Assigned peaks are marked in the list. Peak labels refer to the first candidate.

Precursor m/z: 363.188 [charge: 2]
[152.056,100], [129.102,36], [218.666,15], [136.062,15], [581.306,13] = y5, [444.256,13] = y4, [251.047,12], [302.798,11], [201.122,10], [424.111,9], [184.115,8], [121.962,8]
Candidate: GSHPATR
Posterior probability: 90%
Modified residues: none; Formula: C29H48N12O10; Explained intensity: 10%; Stretches of unproven order: G1-S2, P4-R7

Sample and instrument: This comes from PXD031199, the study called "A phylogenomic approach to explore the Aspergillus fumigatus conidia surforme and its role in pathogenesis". Sample conditions: material: conidial surface peptides (trypsin shaving); medium: potato dextrose agar. Digestion: trypsin. Mass spectrometer: Q Exactive HF.